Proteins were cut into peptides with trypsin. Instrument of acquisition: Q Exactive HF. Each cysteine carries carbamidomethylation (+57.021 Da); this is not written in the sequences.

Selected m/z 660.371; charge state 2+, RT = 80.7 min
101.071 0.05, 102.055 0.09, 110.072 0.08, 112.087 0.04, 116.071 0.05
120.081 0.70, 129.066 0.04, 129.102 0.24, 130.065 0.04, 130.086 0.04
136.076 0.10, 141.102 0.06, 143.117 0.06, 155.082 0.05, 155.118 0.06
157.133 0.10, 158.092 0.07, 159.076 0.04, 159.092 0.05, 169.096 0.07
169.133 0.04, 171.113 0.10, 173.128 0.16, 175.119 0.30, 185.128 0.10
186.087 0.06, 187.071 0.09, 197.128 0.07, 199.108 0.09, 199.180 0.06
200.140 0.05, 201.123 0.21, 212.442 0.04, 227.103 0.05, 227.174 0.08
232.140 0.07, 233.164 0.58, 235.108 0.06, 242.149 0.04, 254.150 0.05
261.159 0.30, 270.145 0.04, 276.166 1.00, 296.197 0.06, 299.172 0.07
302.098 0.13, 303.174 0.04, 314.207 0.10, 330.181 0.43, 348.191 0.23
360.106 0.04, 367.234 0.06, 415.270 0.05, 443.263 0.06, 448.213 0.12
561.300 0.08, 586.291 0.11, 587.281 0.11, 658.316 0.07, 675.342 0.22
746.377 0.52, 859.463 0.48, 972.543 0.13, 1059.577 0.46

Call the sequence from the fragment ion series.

For precursor m/z 660.371 and charge 2+: neutral mass 1318.727 Da.

Here is the y series, read from the C-terminus and starting from water plus a proton (19.018):
y1 175.119: +156.101 = R
y2 276.166: +101.047 = T
y4 448.213: +172.047 = possibly D + G (order not shown)
y5 561.300: +113.087 = L/I
y6 675.342: +114.042 = N
y7 746.377: +71.035 = A
y8 859.463: +113.086 = L/I
y9 972.543: +113.080 = L/I
y10 1059.577: +87.034 = S
MH+ minus the last y ion: 260.16 = possibly F + L/I (order not shown)

b series read N-terminus first; origin at a proton (1.007):
b2 261.159: +260.152 = possibly F + L/I (order not shown)
b3 348.191: +87.032 = S

Partial sequence: <260.152>SLLANL<172.047>TR. Leu and Ile weigh the same, so both are written L.

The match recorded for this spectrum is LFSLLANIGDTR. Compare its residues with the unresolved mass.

LF weighs 260.152, for the gap of 260.152.
GD weighs 172.048, for the gap of 172.047.
Calculated mass 1318.725 Da; observed 1318.727 Da.

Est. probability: 99%
Peaks accounted for: [(175.119, "y1"), (276.166, "y2"), (448.213, "y4"), (561.300, "y5"), (675.342, "y6"), (746.377, "y7"), (859.463, "y8"), (972.543, "y9"), (1059.577, "y10"), (261.159, "b2"), (348.191, "b3"), (158.092, "y1-NH3"), (658.316, "y6-NH3"), (330.181, "b3-H2O"), (443.263, "b4-H2O"), (233.164, "a2"), (143.117, "internal-IG-CO"), (157.133, "internal-LA-CO"), (171.113, "internal-IG"), (173.128, "internal-SL-CO"), (185.128, "internal-LA"), (186.087, "internal-AN"), (199.180, "internal-LL-CO"), (201.123, "internal-SL"), (227.174, "internal-LL"), (235.108, "internal-FS"), (296.197, "internal-SLL-H2O"), (299.172, "internal-LAN"), (314.207, "internal-SLL"), (112.087, "immonium R-NH3"), (120.081, "immonium F")]